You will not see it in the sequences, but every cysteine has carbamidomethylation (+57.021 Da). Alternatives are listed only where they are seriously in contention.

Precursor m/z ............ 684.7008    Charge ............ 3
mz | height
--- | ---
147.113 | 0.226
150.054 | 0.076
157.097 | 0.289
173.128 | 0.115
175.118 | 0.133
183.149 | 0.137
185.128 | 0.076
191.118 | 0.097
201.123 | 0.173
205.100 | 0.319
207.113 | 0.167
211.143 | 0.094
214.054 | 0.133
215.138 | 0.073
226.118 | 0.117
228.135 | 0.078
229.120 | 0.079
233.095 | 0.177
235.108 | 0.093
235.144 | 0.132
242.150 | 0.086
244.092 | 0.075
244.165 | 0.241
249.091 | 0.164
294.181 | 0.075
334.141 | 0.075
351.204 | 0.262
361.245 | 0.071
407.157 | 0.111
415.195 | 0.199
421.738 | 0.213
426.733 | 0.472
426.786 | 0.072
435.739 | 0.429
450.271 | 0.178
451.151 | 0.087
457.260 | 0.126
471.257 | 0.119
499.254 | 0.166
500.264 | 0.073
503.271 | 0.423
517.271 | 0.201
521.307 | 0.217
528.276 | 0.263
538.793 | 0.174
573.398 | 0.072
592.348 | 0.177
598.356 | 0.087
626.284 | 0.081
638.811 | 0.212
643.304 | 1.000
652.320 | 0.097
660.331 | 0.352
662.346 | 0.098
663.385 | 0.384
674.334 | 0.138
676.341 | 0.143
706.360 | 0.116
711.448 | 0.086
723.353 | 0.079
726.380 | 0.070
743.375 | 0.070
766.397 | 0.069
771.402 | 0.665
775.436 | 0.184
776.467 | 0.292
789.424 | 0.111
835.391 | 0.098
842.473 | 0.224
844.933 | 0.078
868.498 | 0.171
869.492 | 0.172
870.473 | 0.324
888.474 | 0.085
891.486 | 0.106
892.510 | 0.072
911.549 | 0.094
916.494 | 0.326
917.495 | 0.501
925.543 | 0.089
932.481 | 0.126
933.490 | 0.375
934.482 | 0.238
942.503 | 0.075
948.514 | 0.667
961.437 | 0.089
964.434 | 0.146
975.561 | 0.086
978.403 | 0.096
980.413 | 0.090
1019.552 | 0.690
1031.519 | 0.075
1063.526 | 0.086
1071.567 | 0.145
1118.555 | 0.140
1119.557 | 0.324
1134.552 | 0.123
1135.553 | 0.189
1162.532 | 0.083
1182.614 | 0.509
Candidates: {"REELDKVYAGDIAAAVGFK": "99%"}
Mods: none; Monoisotopic mass: 2051.0688 Da; Bonds covered: 16 of 18; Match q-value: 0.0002; Protein match: Elongation factor G (fusA, B0MHE9); Species: Anaerostipes caccae; Order not fixed by the main ion series: R1-E3
Identified fragments:
  147.113 y1
  157.097 int(VG)
  185.128 int(IA)
  201.123 int(LD-CO)
  207.113 int(YA-CO)
  228.135 int(AVG)
  229.120 int(LD)
  235.108 int(YA)
  242.150 int(AAV)
  244.092 int(AGD)
  294.181 y2
  351.204 y3
  407.157 int(YAGD)
  415.195 b3
  426.733 b7-H2O++
  435.739 b7++
  450.271 y4
  517.271 b8++
  521.307 y5
  528.276 b4
  592.348 y6
  626.284 b5-NH3
  638.811 b11++
  643.304 b5
  663.385 y7
  766.397 b14++
  771.402 b6
  776.467 y8
  842.473 a7
  870.473 b7
  891.486 y9
  948.514 y10
  1019.552 y11
  1182.614 y12

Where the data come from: Species in the dataset: Anaerostipes caccae and Pseudoramibacter alactolyticus. Conditions of this sample: material: cells; time: mid-exponential phase. Protein digestion was performed with trypsin. Instrument = Q Exactive; fragmentation = HCD.